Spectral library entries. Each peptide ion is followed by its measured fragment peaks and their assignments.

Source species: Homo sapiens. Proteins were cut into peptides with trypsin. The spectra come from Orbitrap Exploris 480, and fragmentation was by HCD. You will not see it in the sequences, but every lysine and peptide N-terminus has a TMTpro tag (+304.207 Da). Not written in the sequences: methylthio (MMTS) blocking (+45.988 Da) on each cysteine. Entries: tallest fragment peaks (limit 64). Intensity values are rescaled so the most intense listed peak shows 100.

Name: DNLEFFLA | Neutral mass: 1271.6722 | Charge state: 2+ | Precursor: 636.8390
       m/z norm. int. assignment
   120.081        100     imm(F)
   121.728          7
   139.203          6
   147.077          6
   147.840          6
   174.472          6
   205.825          6
   217.627          5
   233.165          6
   242.786          6
   300.343          5
   305.215         20 cleaved tag
   323.225         29
   401.530          7
   421.819          5
   534.284         16         b2
   617.230          7
   647.372         13         b3
   776.411         35         b4
   923.481          7         b5
  1095.477          7
  1237.766          7
  1318.233          7
P(correct): 0.95

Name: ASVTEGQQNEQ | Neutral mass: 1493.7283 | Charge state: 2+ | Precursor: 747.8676
       m/z norm. int. assignment
   136.062          9
   147.077         42         y1
   160.929         12
   169.061         12
   175.119         19
   183.501          9
   185.092         13
   186.087         17
   189.340          8
   193.614          9
   195.312          9
   213.087         10
   216.098         14
   226.082         21
   226.667         14
   230.171         44
   240.098         16
   241.082         19
   244.092         11
   258.109         25     y2-H2O
   286.103         13
   297.121         10
   305.215         34 cleaved tag
   314.147         10 internal GQQ
   337.114         17
   354.140         11
   376.253         54         b1
   392.247         29
   430.158         10
   463.284         64         b2
   534.357         22         a3
   544.341         15     b3-H2O
   548.374         36
   562.352         64         b3
   564.332         18
   575.346         14
   592.326        100
   645.389         20     b4-H2O
   663.398         55         b4
   691.395         30
   709.448          9
   732.463         13
   745.417         12
   763.430         19
   792.443         34         b5
   819.492         13
   863.948          9
   949.527         12         a7
   977.520         16         b7
  1017.887         10
  1273.695         11
  1469.454         13
P(correct): 0.99

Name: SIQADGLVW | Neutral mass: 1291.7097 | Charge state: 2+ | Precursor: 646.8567
       m/z norm. int. assignment
   120.081         11
   136.076          5
   143.118          6
   144.513          4
   146.060          7
   147.968          4
   149.959          4
   150.381          4
   156.507          4
   159.092         12     imm(W)
   159.710          4
   173.056          6 internal DG
   175.156          7
   183.077          5
   187.072          5 internal AD
   188.071         71
   190.175          4
   205.097         48         y1
   221.323          4
   226.664          4
   230.170          9
   244.093         13 internal ADG
   265.573          3
   304.166         14         y2
   305.215         13 cleaved tag
   315.131          6 internal QAD
   317.199         12
   323.226          7
   351.248          9
   352.717          5
   364.252          5         a1
   374.236         11
   392.247         46         b1
   404.283          5
   418.298          5
   419.258         14
   420.241         20
   434.258          5
   451.321          5
   475.320          6
   477.336         11         a2
   487.320          8     b2-H2O
   505.329         83         b2
   522.357         11
   533.325         12
   576.331          6
   615.375          5     b3-H2O
   616.434          6
   619.376          4
   633.388         56         b3
   704.427         14         b4
   721.451          4
   739.214          5
   739.272          4
   819.453         38         b5
   875.475          7
   876.474        100         b6
   909.939          4
   961.565         10         a7
   989.557          9         b7
  1058.887          4
  1242.704          5
  1258.485          4
P(correct): 0.99

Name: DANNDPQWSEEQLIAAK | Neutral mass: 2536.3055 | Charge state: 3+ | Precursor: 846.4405
       m/z norm. int. assignment
   110.072         24
   115.087         11
   117.383          6
   120.081         14
   120.179          7
   121.438          6
   136.062         10
   136.076         16
   145.041          6
   159.092         47     imm(W)
   189.087          7
   213.087          8 internal DP
   221.361          6
   226.119         31 internal PQ
   230.171         10
   240.098          9 internal EQ-H2O
   242.150          7 internal QL
   258.109         14 internal EQ
   259.093          8 internal EE
   305.215         23 cleaved tag
   323.225          9
   339.255          6
   341.146          6 internal DPQ
   343.710          7
   346.124          8 internal SEE
   386.091          6
   392.244          7         a1
   404.282          8
   418.299          9
   420.242         17         b1
   451.320         42         y1
   491.278         11         b2
   522.357         36         y2
   593.395         44         y3
   617.238          8
   623.294          6
   623.798         13
   634.258          7
   640.802          6
   659.365          7
   706.480         24         y4
   723.064          6
   802.050          7
   803.148          7
   817.369         10     b5-NH3
   819.562          7         y5
   834.391        100         b5
   866.013          6
  1059.504         34         b7
  1473.992          7
  2208.309          8
  2390.527          8
  2392.294          8
  2468.970         17
P(correct): 0.99

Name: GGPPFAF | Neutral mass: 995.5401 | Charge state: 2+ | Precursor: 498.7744
       m/z norm. int. assignment
   110.072          2
   120.081         47     imm(F)
   136.076          5
   141.317          2
   143.118          3
   155.118          2
   166.087         34         y1
   183.113          4
   183.150          2
   191.118          2
   200.140          4
   200.878          2
   203.199          2
   217.134          2 internal PF-CO
   226.670          2
   230.171          4
   237.124          3         y2
   245.129          2 internal PF
   258.659          4
   279.171          2
   305.215          4 cleaved tag
   391.262          2         a2
   404.218          2
   406.263          2
   414.058          2
   418.255          3
   418.299          2
   419.258        100         b2
   434.256         13
   451.320          2
   490.277          2
   491.279         37
   502.325          2
   516.311          6         b3
   576.367         12
   604.362         17
   617.229          3
   673.385          4
   690.412          6
   718.407         16
   732.436          9         a5
   760.432          4         b5
P(correct): 0.85